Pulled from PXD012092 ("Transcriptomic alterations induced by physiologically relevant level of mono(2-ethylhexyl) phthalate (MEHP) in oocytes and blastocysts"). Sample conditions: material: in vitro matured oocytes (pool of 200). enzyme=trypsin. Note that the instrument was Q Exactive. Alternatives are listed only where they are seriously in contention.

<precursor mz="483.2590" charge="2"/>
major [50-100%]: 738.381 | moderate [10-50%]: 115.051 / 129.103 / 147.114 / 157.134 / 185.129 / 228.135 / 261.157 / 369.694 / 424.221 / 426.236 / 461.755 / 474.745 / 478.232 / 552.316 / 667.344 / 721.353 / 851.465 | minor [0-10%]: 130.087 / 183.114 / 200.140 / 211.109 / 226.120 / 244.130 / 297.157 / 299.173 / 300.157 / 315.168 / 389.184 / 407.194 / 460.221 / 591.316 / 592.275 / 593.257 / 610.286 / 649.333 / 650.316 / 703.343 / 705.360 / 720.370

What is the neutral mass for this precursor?
964.503 Da. Working: subtract the proton mass 1.00728 from the m/z, then multiply by 2.

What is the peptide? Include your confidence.
KDIANYNK
Estimated confidence: 0.85
Close rivals: NISFNDKK - 0.05
More than one sequence is compatible with the scan.

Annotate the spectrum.
129.10 (y1-H2O+), 130.09 (y1-NH3+), 147.11 (y1+), 226.12 (b2-H2O+), 244.13 (b2+), 261.16 (y2+), 407.19 (y3-NH3+), 424.22 (y3+), 474.75 (precursor-NH3++), 592.28 (y5-NH3+), 705.36 (b6+)